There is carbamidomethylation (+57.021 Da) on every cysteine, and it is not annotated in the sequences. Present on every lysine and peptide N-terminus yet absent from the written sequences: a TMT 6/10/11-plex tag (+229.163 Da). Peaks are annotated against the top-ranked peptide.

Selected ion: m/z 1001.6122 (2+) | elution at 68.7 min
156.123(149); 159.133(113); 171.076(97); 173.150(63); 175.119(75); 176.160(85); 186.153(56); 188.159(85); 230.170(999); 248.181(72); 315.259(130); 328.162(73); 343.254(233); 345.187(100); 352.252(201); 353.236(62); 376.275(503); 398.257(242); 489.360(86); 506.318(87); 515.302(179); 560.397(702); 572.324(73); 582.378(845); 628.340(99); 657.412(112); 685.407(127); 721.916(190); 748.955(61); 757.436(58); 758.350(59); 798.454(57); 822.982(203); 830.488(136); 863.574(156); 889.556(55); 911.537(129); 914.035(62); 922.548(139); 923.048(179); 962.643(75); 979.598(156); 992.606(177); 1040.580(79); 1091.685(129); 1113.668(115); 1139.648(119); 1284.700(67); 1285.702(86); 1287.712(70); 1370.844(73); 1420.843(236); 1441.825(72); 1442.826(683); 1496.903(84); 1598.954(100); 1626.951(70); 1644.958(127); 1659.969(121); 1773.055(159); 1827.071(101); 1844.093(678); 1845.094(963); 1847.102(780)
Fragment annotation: 376.275 (y1+); 489.360 (y2+); 560.397 (y3+); 798.454 (y5+); 911.537 (y6+); 1040.580 (y7+); 1139.648 (y8+); 1496.903 (y9+); 748.955 (y9++); 1659.969 (y10+); 830.488 (y10++); 343.254 (b1+); 506.318 (b2+); 863.574 (b3+); 962.643 (b4+); 1091.685 (b5+); 1442.826 (b8+); 721.916 (b8++); 757.436 (b9++); 1626.951 (b10+); 315.259 (a1+); 1598.954 (a10+); 992.606 (precursor-H2O++); 230.170 (cleaved tag)
Proposed peptides:
1. LYKVEITDALK + a sodium ion in place of a proton (+21.982 Da) (site open), probable
Neutral mass: 2001.210 Da

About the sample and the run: Taxon: Haliotis discus hannai. The study asks why abalone movement behaviour differs between day and night. Cerebral ganglia of Haliotis discus hannai were collected at midnight (group D) and noon (group L) and compared by TMT quantitative proteomics; the labelled peptide mix was fractionated into 10 fractions, each run once. Conditions of this sample: run type: fraction series; material: cerebral ganglion; time of day: 00:00 (group D) and 12:00 (group L) mixed in TMT set. Protease for the digest: trypsin. Recorded with HCD fragmentation (instrument: LTQ FT).